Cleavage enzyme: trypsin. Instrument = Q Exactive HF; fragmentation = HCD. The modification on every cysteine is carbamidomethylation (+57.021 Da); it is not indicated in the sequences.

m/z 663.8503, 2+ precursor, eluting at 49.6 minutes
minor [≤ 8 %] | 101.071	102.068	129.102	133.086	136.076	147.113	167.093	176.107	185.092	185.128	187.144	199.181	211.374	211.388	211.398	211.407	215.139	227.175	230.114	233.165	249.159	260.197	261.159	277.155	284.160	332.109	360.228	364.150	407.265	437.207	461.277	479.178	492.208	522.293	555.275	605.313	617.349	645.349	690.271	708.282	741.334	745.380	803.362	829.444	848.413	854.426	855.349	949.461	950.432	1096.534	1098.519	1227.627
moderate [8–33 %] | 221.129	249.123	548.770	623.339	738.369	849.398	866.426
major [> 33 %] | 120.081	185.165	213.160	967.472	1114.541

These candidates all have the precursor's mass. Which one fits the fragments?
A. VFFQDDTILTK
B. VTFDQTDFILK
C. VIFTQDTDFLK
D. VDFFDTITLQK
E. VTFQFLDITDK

Candidate C.

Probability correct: 0.99
Annotation:
Q immonium: 101.07
F immonium: 120.08
y1-H2O: 129.10
y1: 147.11
a2: 185.17
b2: 213.16
internal FT-CO: 221.13
internal TQ: 230.11
internal IF-CO: 233.17
internal FT: 249.12
y2: 260.20
internal IF: 261.16
internal DTD: 332.11
b3: 360.23
internal TDF: 364.15
y3: 407.27
b4: 461.28
internal DTDF: 479.18
internal FTQD: 492.21
y4: 522.29
y9-H2O^2: 548.77
y10-H2O^2: 605.31
y5: 623.34
y6: 738.37
y7-H2O: 848.41
y7-NH3: 849.40
y7: 866.43
y8-H2O: 949.46
y8: 967.47
y9-H2O: 1096.53
y9: 1114.54
y10: 1227.63